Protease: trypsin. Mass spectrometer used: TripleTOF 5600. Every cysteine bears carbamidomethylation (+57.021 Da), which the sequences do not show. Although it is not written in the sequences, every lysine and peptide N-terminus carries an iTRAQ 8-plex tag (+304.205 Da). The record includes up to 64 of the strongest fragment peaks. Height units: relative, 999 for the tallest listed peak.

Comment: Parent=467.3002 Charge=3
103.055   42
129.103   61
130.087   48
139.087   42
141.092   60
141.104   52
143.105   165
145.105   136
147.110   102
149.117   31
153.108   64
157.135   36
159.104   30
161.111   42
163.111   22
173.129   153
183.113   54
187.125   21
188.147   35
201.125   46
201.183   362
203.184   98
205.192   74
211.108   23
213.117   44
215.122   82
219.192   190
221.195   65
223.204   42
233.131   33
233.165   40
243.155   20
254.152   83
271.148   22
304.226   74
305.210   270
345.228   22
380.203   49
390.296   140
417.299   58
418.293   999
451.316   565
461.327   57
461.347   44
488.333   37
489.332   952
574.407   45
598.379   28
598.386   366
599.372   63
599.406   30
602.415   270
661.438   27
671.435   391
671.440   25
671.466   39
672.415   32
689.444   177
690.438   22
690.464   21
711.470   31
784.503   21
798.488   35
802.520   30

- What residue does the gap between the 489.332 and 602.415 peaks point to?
  Difference 113.083, in line with leucine or isoleucine (L/I) (residue mass 113.084).

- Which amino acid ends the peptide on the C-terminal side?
  Lysine (K).

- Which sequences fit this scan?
  LALSLFK
Estimated confidence: 0.99
Other candidates: none close

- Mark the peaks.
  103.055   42 unknown
129.103   61 unknown
130.087   48 unknown
139.087   42 unknown
141.092   60 unknown
141.104   52 unknown
143.105   165 unknown
145.105   136 unknown
147.110   102 unknown
149.117   31 unknown
153.108   64 unknown
157.135   36 unknown
159.104   30 unknown
161.111   42 unknown
163.111   22 unknown
173.129   153 unknown
183.113   54 unknown
187.125   21 unknown
188.147   35 unknown
201.125   46 unknown
201.183   362 unknown
203.184   98 unknown
205.192   74 unknown
211.108   23 unknown
213.117   44 unknown
215.122   82 unknown
219.192   190 unknown
221.195   65 unknown
223.204   42 unknown
233.131   33 unknown
233.165   40 unknown
243.155   20 unknown
254.152   83 unknown
271.148   22 unknown
304.226   74 unknown
305.210   270 cleaved tag
345.228   22 unknown
380.203   49 unknown
390.296   140 a1
417.299   58 unknown
418.293   999 b1
451.316   565 y1
461.327   57 unknown
461.347   44 unknown
488.333   37 unknown
489.332   952 b2
574.407   45 unknown
598.379   28 unknown
598.386   366 y2
599.372   63 unknown
599.406   30 unknown
602.415   270 b3
661.438   27 unknown
671.435   391 unknown
671.440   25 b4-H2O
671.466   39 unknown
672.415   32 unknown
689.444   177 b4
690.438   22 unknown
690.464   21 unknown
711.470   31 y3
784.503   21 unknown
798.488   35 y4
802.520   30 b5